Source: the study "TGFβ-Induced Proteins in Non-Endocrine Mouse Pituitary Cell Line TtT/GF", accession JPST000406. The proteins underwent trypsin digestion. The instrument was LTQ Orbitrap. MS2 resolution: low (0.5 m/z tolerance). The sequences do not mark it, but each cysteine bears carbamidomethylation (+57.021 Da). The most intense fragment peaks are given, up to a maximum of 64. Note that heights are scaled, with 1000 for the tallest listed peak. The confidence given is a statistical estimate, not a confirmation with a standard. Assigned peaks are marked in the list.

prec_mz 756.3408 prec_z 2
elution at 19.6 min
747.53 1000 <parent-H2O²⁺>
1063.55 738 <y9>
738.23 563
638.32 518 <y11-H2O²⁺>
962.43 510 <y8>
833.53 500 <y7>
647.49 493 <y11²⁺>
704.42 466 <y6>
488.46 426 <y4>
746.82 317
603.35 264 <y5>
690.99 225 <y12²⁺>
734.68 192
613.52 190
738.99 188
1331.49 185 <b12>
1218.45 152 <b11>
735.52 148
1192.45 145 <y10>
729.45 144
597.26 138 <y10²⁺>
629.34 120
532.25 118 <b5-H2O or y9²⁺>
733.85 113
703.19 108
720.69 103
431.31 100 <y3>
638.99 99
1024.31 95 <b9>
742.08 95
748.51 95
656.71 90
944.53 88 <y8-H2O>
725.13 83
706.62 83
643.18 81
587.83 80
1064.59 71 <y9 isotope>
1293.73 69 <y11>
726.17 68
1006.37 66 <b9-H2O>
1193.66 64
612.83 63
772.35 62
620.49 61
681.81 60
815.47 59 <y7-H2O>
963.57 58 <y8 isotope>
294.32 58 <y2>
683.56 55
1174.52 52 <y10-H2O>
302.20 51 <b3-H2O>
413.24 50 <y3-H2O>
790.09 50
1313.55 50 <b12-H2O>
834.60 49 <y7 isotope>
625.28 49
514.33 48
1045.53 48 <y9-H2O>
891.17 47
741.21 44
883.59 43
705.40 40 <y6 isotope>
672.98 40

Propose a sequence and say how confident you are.
MSTETEETDGHLR(+6) [0.99]